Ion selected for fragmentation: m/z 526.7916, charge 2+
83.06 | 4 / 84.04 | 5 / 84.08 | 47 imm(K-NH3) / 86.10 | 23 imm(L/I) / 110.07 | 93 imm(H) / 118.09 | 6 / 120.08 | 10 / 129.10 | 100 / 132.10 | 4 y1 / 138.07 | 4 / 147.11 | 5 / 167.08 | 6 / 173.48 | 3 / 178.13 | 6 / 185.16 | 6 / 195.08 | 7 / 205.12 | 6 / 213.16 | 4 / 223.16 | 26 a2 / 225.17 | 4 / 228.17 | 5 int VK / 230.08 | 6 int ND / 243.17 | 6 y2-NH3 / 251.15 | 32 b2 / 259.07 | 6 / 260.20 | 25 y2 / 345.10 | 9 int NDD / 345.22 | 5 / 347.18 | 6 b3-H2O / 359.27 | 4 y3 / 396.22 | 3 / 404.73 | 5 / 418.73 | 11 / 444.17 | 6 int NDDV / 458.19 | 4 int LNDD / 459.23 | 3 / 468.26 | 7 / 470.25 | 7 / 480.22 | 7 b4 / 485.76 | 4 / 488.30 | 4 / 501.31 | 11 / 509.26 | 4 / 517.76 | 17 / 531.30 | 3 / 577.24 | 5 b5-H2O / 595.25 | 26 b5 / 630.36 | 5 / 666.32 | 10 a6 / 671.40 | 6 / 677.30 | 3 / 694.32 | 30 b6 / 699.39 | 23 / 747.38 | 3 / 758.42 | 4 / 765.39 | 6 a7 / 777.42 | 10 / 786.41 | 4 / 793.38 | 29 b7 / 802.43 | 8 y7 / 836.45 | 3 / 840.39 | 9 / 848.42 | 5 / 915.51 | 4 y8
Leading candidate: HLNDDVVKI - 99%
Mods: none | Theoretical neutral mass: 1051.5662 Da | Precursor error: +2.3 ppm | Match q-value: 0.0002 | Protein match: Caveolin-1 (CAV1, Q03135) | Location: 58-66 | Precursor neutral mass: 1051.569 Da | Order not shown by the fragments: N3-D4

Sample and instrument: This one is from Homo sapiens. The sample: run type: fraction series; strain: SK-N-MC expressing HLA-A*02:01; material: cells; health: Ewing sarcoma; treatment: interferon gamma; dose: 100 IU/mL; time: 24 h; extract: HLA class I peptides (bb7.2 immunoprecipitation); fraction: 9. Protease treatment was omitted before the peptides were measured. Fragmentation by HCD; spectra measured on Orbitrap Fusion.